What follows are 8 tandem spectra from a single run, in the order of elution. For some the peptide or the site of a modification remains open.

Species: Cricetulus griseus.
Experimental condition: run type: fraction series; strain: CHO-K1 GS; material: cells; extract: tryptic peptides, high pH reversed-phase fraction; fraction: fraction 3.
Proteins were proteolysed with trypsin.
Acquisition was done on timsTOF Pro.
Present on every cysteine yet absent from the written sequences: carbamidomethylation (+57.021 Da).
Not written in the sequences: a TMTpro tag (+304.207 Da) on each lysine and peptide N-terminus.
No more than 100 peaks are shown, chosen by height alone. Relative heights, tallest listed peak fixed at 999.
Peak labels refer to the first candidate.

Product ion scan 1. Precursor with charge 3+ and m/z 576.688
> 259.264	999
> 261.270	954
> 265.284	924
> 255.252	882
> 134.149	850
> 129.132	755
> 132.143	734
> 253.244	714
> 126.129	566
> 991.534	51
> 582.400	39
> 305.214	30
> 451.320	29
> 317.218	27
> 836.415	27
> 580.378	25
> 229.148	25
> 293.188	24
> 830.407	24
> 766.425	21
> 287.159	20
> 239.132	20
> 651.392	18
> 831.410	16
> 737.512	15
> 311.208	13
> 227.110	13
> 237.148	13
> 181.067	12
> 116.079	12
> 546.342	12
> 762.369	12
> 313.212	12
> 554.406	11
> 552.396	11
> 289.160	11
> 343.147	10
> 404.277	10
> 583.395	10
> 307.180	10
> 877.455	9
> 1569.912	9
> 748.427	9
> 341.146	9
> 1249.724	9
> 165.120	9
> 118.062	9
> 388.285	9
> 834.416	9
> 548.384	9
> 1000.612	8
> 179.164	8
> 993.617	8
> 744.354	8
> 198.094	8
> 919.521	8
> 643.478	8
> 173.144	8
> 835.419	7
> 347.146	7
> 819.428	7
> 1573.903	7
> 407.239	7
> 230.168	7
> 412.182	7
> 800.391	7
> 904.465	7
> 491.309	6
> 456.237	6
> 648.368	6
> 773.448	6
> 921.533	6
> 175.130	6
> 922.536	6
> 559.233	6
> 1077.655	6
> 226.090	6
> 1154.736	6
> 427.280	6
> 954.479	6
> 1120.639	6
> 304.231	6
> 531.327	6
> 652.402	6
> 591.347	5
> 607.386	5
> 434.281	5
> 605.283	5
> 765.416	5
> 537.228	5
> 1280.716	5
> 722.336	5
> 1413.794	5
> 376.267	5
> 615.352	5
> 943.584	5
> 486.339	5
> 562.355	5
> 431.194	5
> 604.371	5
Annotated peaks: y1 at 451.320, y3 at 651.392, y4 at 766.425, y6 at 991.534, b1 at 737.512, b4 at 1077.655, y2-H2O at 562.355, y5-NH3 at 877.455, tag ion at 305.214, reporter at 126.129, reporter at 129.132, reporter at 132.143, reporter at 134.149
Rank 1: KPQDAEK
Match probability: 75%
Close rivals: another sequence or form (25%)

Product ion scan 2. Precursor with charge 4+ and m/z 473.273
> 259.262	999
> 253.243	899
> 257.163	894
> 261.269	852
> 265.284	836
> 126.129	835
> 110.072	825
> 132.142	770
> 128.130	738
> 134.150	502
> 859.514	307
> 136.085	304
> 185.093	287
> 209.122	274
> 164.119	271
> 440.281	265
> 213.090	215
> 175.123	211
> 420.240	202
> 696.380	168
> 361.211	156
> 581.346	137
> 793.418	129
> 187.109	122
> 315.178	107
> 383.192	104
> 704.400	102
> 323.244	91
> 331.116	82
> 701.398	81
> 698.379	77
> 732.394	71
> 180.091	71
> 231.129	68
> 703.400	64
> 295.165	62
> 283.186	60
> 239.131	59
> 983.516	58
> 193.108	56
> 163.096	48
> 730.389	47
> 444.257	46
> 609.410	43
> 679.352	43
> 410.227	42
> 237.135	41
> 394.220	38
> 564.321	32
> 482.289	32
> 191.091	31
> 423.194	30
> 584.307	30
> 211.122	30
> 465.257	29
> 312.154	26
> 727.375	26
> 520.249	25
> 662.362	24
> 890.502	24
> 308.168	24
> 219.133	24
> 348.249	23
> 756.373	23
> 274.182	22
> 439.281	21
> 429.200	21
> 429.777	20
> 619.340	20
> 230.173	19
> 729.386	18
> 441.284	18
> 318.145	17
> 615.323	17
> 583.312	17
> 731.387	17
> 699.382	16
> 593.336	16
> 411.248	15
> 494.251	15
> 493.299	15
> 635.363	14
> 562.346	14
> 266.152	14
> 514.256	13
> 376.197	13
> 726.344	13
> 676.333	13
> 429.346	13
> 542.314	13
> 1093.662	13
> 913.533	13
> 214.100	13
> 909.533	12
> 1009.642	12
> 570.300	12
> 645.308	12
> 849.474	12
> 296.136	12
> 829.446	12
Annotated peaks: no ion series assigned
Rank 1: not identified

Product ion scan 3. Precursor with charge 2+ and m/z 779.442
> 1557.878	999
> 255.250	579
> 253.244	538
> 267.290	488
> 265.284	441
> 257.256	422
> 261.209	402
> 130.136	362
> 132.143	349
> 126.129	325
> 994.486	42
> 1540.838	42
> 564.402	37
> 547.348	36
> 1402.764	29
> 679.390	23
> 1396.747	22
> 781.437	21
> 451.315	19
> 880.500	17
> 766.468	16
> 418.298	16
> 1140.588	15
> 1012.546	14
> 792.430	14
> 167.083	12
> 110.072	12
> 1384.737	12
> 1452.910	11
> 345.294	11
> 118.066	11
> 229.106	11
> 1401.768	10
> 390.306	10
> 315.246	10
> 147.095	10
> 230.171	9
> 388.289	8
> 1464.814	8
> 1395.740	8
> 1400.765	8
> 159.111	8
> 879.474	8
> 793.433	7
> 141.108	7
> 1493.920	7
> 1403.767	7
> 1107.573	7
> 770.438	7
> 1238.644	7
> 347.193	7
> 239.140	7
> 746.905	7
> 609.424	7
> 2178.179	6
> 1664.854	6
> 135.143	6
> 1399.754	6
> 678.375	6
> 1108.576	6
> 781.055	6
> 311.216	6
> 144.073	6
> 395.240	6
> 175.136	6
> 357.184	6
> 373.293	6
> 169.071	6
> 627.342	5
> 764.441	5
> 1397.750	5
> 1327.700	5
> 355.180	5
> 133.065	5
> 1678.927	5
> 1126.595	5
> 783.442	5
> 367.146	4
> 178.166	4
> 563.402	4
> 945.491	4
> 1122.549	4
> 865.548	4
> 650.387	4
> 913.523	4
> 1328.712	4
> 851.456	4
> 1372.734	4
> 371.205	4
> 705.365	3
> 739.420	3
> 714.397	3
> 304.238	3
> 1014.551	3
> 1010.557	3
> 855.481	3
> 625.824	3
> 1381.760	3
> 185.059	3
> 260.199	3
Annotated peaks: y1 at 451.315, y4 at 766.468, y6 at 1012.546, y7 at 1140.588, b1 at 418.298, b4 at 792.430, b5 at 879.474, b7 at 1107.573, a1 at 390.306, precursor-H2O^2 at 770.438, precursor at 1557.878, reporter at 126.129, reporter at 130.136, reporter at 132.143, reporter at 135.143, b4 isotope at 793.433, b7 isotope at 1108.576
Rank 1: LQMDSVEK
Match probability: 65%
Close rivals: another sequence or form (35%)

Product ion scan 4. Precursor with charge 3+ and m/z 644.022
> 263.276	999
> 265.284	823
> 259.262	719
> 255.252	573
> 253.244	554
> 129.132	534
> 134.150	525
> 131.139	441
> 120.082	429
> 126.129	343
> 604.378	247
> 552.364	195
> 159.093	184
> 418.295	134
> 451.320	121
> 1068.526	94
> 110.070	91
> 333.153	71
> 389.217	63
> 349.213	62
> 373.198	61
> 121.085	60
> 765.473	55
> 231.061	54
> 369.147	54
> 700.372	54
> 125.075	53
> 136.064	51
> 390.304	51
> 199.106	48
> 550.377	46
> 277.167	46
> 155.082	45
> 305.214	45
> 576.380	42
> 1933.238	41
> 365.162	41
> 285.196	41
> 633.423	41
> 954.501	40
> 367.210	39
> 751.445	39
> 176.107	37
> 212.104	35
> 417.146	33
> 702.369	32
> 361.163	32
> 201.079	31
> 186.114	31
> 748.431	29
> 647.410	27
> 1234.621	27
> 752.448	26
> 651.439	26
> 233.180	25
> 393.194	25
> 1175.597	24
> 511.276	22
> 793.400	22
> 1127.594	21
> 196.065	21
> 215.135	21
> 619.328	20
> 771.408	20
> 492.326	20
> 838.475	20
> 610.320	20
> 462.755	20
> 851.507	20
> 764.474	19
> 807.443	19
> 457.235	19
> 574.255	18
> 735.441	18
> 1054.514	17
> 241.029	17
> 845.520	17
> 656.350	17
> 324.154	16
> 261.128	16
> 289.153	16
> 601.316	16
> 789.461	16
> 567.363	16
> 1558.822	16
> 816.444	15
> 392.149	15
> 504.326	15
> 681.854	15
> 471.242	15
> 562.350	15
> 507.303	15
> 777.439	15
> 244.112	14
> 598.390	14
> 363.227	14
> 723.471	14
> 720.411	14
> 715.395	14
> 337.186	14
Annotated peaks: no ion series assigned
Rank 1: unassigned

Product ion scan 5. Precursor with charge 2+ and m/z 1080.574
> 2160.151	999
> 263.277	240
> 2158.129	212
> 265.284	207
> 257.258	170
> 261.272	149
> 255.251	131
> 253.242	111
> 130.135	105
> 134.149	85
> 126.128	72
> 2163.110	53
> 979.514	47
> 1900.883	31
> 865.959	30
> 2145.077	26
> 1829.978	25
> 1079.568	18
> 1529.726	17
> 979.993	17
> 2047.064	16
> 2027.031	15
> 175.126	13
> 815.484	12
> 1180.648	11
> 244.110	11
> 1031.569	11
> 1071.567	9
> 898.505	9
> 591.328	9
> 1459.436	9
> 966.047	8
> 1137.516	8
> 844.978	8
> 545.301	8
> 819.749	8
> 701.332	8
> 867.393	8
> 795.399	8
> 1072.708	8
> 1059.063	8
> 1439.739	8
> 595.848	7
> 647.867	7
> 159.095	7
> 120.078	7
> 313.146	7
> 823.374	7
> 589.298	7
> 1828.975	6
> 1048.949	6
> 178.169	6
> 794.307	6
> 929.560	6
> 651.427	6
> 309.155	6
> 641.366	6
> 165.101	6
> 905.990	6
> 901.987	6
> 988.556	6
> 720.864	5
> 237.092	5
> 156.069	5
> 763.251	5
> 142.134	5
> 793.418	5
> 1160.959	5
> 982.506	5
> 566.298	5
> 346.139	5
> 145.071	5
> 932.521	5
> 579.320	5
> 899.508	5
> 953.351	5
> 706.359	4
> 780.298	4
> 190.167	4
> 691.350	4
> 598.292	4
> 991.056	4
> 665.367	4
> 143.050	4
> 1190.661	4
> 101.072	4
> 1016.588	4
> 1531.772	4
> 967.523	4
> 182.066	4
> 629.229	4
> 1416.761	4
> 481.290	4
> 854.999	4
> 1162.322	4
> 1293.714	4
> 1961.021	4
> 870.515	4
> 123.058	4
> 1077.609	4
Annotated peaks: no ion series assigned
Rank 1: no reliable match

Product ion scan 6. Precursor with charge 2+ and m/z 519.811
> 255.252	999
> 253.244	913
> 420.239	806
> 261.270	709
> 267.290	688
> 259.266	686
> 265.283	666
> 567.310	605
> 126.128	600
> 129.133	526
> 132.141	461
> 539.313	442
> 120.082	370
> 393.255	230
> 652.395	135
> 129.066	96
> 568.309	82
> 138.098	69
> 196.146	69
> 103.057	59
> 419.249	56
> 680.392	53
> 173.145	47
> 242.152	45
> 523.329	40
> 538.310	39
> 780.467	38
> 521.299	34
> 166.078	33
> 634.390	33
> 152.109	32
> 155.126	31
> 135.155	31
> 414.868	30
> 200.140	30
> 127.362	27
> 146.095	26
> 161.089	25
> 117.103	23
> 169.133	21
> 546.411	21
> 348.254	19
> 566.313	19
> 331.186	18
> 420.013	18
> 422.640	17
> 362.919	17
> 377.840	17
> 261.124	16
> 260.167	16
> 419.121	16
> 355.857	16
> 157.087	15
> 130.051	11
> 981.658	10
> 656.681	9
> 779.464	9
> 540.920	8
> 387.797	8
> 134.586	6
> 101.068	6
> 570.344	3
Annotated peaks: no ion series assigned
Rank 1: unidentified

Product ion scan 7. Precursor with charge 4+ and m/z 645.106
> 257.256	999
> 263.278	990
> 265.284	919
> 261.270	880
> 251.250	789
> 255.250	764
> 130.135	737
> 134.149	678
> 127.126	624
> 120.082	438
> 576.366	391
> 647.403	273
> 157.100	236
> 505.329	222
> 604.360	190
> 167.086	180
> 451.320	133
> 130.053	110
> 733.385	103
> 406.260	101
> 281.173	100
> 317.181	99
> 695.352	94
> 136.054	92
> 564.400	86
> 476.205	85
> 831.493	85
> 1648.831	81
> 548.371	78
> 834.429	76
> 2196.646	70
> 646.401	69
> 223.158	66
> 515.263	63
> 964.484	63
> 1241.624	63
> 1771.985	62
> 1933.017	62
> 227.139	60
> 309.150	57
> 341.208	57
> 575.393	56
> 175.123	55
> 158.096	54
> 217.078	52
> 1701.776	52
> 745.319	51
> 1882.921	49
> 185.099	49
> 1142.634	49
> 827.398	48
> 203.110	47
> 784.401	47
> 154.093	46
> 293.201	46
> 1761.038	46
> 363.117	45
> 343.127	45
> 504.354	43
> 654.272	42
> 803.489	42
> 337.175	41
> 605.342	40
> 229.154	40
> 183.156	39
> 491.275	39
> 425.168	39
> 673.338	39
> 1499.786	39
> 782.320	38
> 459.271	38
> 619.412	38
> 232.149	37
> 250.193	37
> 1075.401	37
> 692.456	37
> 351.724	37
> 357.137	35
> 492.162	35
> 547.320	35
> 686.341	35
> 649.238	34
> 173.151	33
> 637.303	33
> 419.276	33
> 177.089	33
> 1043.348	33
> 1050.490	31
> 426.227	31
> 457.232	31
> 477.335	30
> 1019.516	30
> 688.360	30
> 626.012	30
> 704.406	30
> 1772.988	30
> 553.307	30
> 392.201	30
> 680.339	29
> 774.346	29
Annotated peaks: no ion series assigned
Rank 1: unknown

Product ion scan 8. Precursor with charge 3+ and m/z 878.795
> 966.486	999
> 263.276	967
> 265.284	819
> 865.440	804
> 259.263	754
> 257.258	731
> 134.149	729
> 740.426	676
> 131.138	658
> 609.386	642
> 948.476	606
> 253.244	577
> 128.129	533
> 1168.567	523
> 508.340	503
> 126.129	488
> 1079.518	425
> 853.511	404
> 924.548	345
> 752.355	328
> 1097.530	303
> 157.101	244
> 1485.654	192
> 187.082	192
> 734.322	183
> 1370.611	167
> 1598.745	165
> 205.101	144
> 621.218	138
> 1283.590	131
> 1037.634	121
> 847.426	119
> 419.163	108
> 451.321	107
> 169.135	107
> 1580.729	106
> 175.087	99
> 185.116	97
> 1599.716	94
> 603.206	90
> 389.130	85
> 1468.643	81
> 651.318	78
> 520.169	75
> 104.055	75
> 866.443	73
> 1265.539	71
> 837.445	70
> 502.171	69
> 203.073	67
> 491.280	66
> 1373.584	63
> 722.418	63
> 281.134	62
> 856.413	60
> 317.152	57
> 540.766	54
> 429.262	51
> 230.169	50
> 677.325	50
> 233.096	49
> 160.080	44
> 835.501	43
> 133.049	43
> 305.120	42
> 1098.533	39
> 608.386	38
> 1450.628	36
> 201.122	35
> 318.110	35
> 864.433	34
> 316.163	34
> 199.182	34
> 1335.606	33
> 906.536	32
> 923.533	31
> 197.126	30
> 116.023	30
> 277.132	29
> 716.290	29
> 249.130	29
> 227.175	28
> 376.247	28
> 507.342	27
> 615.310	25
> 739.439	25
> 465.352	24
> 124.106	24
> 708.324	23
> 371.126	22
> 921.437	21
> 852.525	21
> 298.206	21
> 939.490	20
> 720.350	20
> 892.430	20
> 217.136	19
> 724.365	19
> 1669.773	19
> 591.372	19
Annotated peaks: no ion series assigned
Rank 1: no reliable match
Part of the spectrum fits: ADCTITMADSDLLALMTGK, charge 3, m/z 879.13; its peaks: y1 at 451.321, b2 at 491.280, y2 at 508.340, y3 at 609.386, y4 at 740.426, b4 at 752.355, y5 at 853.511, b5 at 865.440, y6 at 924.548, b6 at 966.486, y7 at 1037.634, b7 at 1097.530, b8 at 1168.567, b9 at 1283.590, b11 at 1485.654, b12 at 1598.745